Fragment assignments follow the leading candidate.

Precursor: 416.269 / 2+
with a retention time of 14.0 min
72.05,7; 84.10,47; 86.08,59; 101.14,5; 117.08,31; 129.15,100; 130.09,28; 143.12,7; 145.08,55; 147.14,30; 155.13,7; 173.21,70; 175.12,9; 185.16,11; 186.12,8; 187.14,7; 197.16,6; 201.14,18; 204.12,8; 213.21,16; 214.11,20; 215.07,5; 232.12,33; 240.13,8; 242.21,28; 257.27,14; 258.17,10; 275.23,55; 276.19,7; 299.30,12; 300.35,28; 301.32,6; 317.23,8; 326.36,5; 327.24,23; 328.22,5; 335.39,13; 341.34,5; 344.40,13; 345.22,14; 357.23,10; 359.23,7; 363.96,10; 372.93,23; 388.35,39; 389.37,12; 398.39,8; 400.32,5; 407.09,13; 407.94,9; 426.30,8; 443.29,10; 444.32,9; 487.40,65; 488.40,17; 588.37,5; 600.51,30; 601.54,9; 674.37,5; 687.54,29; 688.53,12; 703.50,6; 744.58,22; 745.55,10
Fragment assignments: 147.14 y1 +K | 275.23 y2 +K | 388.35 y3 +I | 487.40 y4 +V | 600.51 y5 +L | 687.54 y6 +S | 344.40 y6 2+ | 744.58 y7 +G | 372.93 y7 2+ | 145.08 b2 +SG | 232.12 b3 +S | 345.22 b4 +L | 129.15 y1-H2O | 257.27 y2-H2O | 214.11 b3-H2O | 327.24 b4-H2O | 426.30 b5-H2O | 117.08 a2 | 204.12 a3 | 317.23 a4 | 72.05 Imm-V | 86.08 Imm-L/I | 389.37 y3 isotope | 488.40 y4 isotope | 601.54 y5 isotope | 688.53 y6 isotope | 745.55 y7 isotope
Call: SGSLVIKK
Probability: 99%
Competing matches: none in contention
Modifications: none; Calculated mass: 830.5226 Da; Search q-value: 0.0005; Taxon: Toxoplasma gondii; Neutral mass: 830.523 Da; Residues whose order the peaks leave open: none

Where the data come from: organism=Toxoplasma gondii. Digestion: trypsin. The data come from Orbitrap Eclipse. Fragment tolerance: 0.5 m/z.